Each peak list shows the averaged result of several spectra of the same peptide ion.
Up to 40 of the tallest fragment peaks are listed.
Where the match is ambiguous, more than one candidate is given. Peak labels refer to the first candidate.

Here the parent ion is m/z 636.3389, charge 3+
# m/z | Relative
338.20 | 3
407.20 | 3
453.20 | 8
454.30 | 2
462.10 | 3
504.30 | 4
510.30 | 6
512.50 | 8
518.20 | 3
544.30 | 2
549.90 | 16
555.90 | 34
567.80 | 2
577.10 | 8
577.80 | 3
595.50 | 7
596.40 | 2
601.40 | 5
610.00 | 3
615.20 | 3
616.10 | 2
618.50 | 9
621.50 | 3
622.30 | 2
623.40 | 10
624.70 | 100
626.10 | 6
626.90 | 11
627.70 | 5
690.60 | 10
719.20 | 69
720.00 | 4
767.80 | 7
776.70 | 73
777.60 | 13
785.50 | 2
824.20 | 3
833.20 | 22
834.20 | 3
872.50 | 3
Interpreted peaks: 407.20 [y3], 544.30 [y4], 785.50 [y6], 512.50 [y8^2], 690.60 [y11^2], 719.20 [y12^2], 776.70 [y13^2], 833.20 [y14^2], 555.90 [y14^3], 618.50 [b11^2], 338.20 [b3-18], 453.20 [b4-18], 510.30 [b5-18], 623.40 [b6-18], 549.90 [y14-18^3 or b14^3], 454.30 [b4-18 13C]
Top hit: ELLDGINETHIQHFIK
Certainty: confident, 99%
Chemical formula: C86H135N23O26
Order taken from the database: E1-L2, I6-E8, T9-H10, F14-K16

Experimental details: Derived from Schizosaccharomyces pombe. Frag. method: CID. Fragments were measured at unit resolution, so match them within 0.5 m/z.